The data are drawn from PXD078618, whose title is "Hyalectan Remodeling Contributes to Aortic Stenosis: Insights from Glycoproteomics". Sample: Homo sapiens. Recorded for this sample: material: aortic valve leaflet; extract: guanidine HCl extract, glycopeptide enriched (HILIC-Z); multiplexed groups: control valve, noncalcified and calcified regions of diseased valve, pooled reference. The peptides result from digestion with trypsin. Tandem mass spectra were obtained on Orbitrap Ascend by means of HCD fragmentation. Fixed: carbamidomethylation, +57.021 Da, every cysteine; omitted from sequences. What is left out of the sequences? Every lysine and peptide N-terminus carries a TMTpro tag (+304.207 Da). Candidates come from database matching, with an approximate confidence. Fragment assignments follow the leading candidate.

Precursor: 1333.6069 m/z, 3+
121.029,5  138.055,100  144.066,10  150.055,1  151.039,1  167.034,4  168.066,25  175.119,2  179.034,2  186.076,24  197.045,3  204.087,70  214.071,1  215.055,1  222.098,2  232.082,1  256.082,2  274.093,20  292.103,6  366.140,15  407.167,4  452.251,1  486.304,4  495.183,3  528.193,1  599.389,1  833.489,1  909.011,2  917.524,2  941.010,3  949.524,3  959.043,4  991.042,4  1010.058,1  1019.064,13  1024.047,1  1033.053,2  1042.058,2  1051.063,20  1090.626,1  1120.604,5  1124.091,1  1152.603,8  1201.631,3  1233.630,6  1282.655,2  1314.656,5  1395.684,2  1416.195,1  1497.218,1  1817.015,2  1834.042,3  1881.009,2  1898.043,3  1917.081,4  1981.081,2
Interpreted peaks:
175.119 → y1 +R
486.304 → y4 +PTL
599.389 → y5 +L
833.489 → y7 +SF
1090.626 → y10 +GSL
452.251 → b1 +M[Oxidation]
138.055 → HexNAc fragment oxonium
144.066 → HexNAc fragment oxonium
168.066 → HexNAc-2H2O oxonium
186.076 → HexNAc-H2O oxonium
204.087 → HexNAc oxonium
274.093 → NeuAc-H2O oxonium
292.103 → NeuAc oxonium
366.140 → HexHexNAc oxonium
528.193 → Hex2HexNAc oxonium
949.524 → Y0^2+
1051.063 → Y1^2+
1124.091 → Y1+Fuc^2+
1233.630 → Y3^2+
1314.656 → Y4^2+
1395.684 → Y5^2+
1898.043 → Y0
Peptide: M[Oxidation]IEN[Glycan:HexNAc5Hex4Fuc1NeuAc1]GSLSFLPTLR
Match confidence: probable, 90%
Other possibilities: none found
Mods: oxidation on M1 and an N-glycan of composition HexNAc5Hex4Fuc1NeuAc1 on N4 | Elemental formula: C159[13C]7H273N25[15N]2O82S | Explained intensity: 77% | Taxon: Homo sapiens | Neutral mass: 3997.799 Da | Residues the ladder does not order: I2-N4, G5-L7, S8-F9, P11-L13